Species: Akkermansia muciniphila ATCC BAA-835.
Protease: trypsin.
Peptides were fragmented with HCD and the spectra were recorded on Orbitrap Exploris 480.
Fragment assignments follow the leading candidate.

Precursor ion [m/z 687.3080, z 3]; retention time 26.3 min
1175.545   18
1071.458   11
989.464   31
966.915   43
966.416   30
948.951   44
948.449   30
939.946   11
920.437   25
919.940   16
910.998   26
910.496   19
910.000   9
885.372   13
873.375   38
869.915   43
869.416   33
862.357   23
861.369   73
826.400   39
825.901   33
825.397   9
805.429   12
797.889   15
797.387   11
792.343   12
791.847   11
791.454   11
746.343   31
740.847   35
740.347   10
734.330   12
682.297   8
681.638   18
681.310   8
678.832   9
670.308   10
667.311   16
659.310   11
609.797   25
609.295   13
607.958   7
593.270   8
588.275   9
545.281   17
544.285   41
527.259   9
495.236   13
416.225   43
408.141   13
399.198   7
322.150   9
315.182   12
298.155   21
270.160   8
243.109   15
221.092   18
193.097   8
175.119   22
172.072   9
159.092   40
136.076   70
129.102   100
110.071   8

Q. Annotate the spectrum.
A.
175.12  y1 +R
416.23  y4 +PGS
544.29  y5 +Q
659.31  y6 +D
746.34  y7 +S
861.37  y8 +D
989.46  y9 +K
495.24  y9++
1175.55  y10 +W
588.28  y10++
734.33  y12++ +EY
791.85  y13++ +D
873.38  y14++ +Y
966.42  y15++ +W
315.18  b2 +KW
593.27  b4 +YD
885.37  b6 +EY
1071.46  b7 +W
399.20  y4-NH3
527.26  y5-NH3
298.16  b2-NH3
681.31  p-H2O+++
681.64  p-NH3+++
408.14  internal-YDE
136.08  immonium Y
159.09  immonium W
792.34  y13++ isotope
966.92  y15++ isotope

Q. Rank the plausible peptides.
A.
#1 KWYDEYWKDSDQPGSR: 99%

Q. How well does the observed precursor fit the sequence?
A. -2.4 ppm, based on a calculated m/z of 687.3097.

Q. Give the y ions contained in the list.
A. y1, y4, y5, y6, y7, y8, y9, y10, y12, y13, y14 and y15.

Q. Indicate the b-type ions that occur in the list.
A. b2, b4, b6 and b7.